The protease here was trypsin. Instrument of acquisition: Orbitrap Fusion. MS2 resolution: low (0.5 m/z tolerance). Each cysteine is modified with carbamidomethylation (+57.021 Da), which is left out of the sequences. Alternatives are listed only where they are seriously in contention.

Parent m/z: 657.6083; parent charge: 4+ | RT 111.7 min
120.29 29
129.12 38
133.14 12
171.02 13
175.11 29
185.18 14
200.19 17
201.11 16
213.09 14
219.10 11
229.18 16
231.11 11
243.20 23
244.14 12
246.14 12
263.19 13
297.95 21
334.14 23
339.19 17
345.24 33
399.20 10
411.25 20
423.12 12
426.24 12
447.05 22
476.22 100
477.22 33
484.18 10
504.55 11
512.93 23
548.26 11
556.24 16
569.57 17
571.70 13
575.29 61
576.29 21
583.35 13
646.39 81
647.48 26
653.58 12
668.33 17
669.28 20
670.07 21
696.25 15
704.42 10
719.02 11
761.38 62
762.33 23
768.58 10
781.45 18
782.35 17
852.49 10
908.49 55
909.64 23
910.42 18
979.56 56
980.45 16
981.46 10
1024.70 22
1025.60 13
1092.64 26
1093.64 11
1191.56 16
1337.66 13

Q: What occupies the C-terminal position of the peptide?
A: It is arginine (R).

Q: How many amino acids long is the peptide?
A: Its length is 24 residues.

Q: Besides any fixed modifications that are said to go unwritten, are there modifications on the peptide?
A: No, there is none to report.

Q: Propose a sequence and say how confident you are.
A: LEKPEAIENLEAVVLAFDAVMVAR
ID confidence: 99%

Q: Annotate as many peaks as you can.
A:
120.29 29 none
129.12 38 none
133.14 12 none
171.02 13 none
175.11 29 y1
185.18 14 none
200.19 17 none
201.11 16 none
213.09 14 none
219.10 11 none
229.18 16 y2-NH3
231.11 11 none
243.20 23 b2
244.14 12 none
246.14 12 y2
263.19 13 none
297.95 21 none
334.14 23 none
339.19 17 none
345.24 33 y3
399.20 10 none
411.25 20 none
423.12 12 none
426.24 12 none
447.05 22 none
476.22 100 y4
477.22 33 y4+i
484.18 10 none
504.55 11 none
512.93 23 b9^2
548.26 11 none
556.24 16 none
569.57 17 b10^2
571.70 13 none
575.29 61 y5
576.29 21 y5+i
583.35 13 none
646.39 81 y6
647.48 26 y6+i
653.58 12 none
668.33 17 b6
669.28 20 b12^2
670.07 21 none
696.25 15 none
704.42 10 none
719.02 11 b13^2
761.38 62 y7
762.33 23 y7+i
768.58 10 b14^2
781.45 18 b7
782.35 17 none
852.49 10 none
908.49 55 y8
909.64 23 y8+i
910.42 18 none
979.56 56 y9
980.45 16 none
981.46 10 none
1024.70 22 none
1025.60 13 none
1092.64 26 y10
1093.64 11 y10+i
1191.56 16 b22^2 or y11
1337.66 13 b12

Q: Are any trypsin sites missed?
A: Zero missed sites.

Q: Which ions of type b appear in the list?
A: b2, b6, b7, b9, b10, b12, b13 and b14.

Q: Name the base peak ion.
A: The ion y4 accounts for m/z 476.22: the last 4 residues (MVAR), charge 1+.

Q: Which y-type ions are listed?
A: y1, y2, y3, y4, y5, y6, y7, y8, y9 and y10.